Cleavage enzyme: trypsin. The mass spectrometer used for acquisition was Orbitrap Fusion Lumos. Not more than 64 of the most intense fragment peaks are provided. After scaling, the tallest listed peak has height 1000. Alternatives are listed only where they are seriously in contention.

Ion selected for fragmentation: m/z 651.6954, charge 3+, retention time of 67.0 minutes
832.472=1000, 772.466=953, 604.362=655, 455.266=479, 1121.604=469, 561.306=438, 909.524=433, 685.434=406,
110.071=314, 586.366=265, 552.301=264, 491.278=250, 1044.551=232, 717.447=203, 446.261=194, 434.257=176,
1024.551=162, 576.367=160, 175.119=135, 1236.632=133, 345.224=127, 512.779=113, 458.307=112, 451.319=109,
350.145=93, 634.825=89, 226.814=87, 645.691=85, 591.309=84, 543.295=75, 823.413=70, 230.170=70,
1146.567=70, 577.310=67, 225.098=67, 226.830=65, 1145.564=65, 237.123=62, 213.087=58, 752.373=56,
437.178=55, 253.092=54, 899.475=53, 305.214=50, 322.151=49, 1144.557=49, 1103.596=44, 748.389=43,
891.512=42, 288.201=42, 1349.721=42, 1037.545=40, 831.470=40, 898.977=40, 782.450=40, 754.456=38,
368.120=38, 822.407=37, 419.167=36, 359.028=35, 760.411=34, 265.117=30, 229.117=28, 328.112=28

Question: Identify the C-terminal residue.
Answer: Arginine (R)

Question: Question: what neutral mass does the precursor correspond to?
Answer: By the relation M = (m/z − 1.00728) × 3, M is 1952.064 Da.

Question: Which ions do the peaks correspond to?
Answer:
175.119: y1+ +R
288.201: y2+ +I
345.224: y3+ +G
458.307: y4+ +I
586.366: y5+ +Q
685.434: y6+ +V
772.466: y7+ +S
909.524: y8+ +H
455.266: y8++
1024.551: y9+ +N(+0.98)
512.779: y9++
1121.604: y10+ +P
561.306: y10++
1236.632: y11+ +D
1349.721: y12+ +I
760.411: y14++ +GL
434.257: b1+ +(+304.21)-E
491.278: b2+ +G
604.362: b3+ +L
717.447: b4+ +I
832.472: b5+ +D
1044.551: b7+ +PN(+0.98)
591.309: b8++ +H
634.825: b9++ +S
748.389: b11++ +VQ
754.456: y7-H2O+
891.512: y8-H2O+
446.261: y8-H2O++
1103.596: y10-H2O+
552.301: y10-H2O++
576.367: a3+
645.691: parent-H2O+++
213.087: internal DP
225.098: internal HS
229.117: internal ID
253.092: internal N(+0.98)H
328.112: internal DPN(+0.98)
350.145: internal PN(+0.98)H
437.178: internal PN(+0.98)HS
110.071: H immonium
305.214: cleaved tag

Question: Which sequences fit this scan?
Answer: (+304.21)-EGLIDPN(+0.98)HSVQIGIR - very high, 99%

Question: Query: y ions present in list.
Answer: y1, y2, y3, y4, y5, y6, y7, y8, y9, y10, y11, y12 and y14.

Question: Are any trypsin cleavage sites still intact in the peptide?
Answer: No, none.

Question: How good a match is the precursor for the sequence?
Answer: Against the calculated m/z of 651.6957, the error is -0.4 ppm.

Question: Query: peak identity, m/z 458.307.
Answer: Ion: y4+. m/z: 458.307. Corresponds to the last 4 residues (IGIR), charge 1+.